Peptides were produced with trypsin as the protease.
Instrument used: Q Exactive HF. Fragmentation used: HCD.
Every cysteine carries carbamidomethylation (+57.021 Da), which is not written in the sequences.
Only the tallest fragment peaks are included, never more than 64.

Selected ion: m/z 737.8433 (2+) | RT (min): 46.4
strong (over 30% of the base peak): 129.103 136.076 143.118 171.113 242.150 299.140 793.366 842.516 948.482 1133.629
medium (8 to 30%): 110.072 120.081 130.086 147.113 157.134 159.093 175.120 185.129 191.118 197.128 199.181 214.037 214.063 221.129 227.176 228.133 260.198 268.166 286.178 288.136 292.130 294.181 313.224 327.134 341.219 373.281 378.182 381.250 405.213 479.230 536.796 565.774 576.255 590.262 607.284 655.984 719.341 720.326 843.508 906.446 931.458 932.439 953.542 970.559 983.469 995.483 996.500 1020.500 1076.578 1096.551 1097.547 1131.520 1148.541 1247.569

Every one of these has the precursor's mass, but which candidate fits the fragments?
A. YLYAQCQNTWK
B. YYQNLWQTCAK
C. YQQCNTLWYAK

Choice B, YYQNLWQTCAK. Matched b and y ions: 1 for A, 9 for B and 2 for C.

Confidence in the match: 0.99
Ion assignments:
129.10	y1-H2O
130.09	y1-NH3
136.08	imm Y
147.11	y1
159.09	imm W
299.14	a2
327.13	b2
378.18	y3
479.23	y4
565.77	y9-H2O 2+
590.26	y5-NH3
607.28	y5
793.37	y6
906.45	y7
1020.50	y8
1131.52	y9-NH3
1148.54	y9